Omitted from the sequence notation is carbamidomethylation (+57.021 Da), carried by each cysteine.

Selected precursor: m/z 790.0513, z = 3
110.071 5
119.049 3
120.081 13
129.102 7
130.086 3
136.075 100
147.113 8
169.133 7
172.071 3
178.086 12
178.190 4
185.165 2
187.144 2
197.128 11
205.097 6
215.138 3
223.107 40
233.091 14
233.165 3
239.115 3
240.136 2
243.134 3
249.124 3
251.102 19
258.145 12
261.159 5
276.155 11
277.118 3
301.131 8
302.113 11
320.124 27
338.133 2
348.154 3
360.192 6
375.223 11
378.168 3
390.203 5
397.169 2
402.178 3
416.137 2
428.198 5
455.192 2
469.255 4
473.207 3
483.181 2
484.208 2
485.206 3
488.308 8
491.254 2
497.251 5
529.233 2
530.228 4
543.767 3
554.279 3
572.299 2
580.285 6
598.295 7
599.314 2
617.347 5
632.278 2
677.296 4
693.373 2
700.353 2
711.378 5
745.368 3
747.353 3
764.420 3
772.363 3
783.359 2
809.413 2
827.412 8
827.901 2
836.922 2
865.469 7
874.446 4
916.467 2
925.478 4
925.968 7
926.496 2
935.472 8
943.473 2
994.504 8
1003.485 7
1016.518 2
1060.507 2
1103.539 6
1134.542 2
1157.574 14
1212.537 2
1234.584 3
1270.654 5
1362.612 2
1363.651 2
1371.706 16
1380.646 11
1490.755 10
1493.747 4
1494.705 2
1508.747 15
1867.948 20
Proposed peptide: YSSYPVYHTIYETFELVEK
Match confidence: 99%
Lower-ranked matches: -
Mods: none | Mass error: +0.4 ppm | Explained intensity: 72% | Observed mass: 2367.132 Da
Explained peaks: 110.071 [imm. H]; 120.081 [imm. F]; 129.102 [y1-H2O]; 130.086 [y1-NH3]; 136.075 [imm. Y]; 147.113 [y1]; 169.133 [internal PV-CO]; 187.144 [internal TI-CO]; 197.128 [internal PV]; 215.138 [internal TI]; 223.107 [a2]; 233.091 [b2-H2O]; 239.115 [internal HT]; 243.134 [internal EL]; 249.124 [internal TF]; 251.102 [b2]; 258.145 [y2-H2O]; 276.155 [y2]; 277.118 [internal FE]; 301.131 [internal YH]; 320.124 [b3-H2O]; 338.133 [b3]; 348.154 [internal SYP]; 360.192 [internal YPV]; 375.223 [y3]; 378.168 [internal ETF]; 390.203 [internal FEL]; 402.178 [internal YHT]; 483.181 [b4-H2O]; 488.308 [y4]; 497.251 [internal PVYH]; 598.295 [internal PVYHT]; 617.347 [y5]; 711.378 [internal PVYHTI]; 764.420 [y6]; 827.412 [y13-H2O++]; 827.901 [y13-NH3++]; 865.469 [y7]; 925.478 [y15-H2O++]; 925.968 [y15-NH3++]; 994.504 [y8]; 1157.574 [y9]; 1270.654 [y10]; 1371.706 [y11]; 1490.755 [y12-H2O]; 1508.747 [y12]; 1867.948 [y15]

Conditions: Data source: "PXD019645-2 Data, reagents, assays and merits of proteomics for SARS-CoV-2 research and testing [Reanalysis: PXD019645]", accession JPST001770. Digestion of the proteins employed trypsin. The experiment used Orbitrap Fusion Lumos as its mass spectrometer.